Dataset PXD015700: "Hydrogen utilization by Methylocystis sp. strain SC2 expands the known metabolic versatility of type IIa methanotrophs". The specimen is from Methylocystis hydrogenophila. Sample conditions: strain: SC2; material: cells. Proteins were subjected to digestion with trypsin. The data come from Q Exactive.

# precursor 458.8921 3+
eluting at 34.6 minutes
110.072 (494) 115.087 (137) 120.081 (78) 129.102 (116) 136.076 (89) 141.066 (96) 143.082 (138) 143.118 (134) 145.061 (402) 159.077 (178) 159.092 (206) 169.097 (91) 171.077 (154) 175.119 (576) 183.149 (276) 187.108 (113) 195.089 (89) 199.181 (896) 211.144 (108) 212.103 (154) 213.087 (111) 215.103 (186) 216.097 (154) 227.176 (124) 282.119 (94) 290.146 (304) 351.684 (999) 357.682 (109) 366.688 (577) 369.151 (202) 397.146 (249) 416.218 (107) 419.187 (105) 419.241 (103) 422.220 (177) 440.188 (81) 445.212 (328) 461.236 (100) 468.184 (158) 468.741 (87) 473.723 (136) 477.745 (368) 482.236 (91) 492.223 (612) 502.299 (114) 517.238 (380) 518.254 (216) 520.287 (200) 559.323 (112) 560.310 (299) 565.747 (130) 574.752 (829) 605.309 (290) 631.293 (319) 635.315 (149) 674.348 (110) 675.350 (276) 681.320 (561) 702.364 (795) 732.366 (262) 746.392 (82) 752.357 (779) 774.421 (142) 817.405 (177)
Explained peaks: 110.072 [H immonium]; 136.076 [Y immonium]; 145.061 [int SG]; 175.119 [y(1)+]; 195.089 [int GH]; 199.181 [a(2)+]; 227.176 [b(2)+]; 282.119 [int SGH]; 290.146 [y(2)+]; 397.146 [int DSGH]; 419.187 [y(3)+]; 445.212 [y(7)++]; 473.723 [y(8)++]; 517.238 [y(9)++]; 518.254 [y(4)+]; 565.747 [y(10)-H2O++]; 574.752 [y(10)++]; 605.309 [b(6)-H2O+]; 631.293 [y(11)++]; 681.320 [y(5)+]; 752.357 [y(6)+]
Candidates, best first:
* LLDSGHAYVEDR, 99%
Chemical formula: C59H91N17O21; Theoretical neutral mass: 1373.6575 Da; Mass error: -2.2 ppm; Protein: Cysteine--tRNA ligase (cysS, A0ABX6EGA6); Residues: 140-151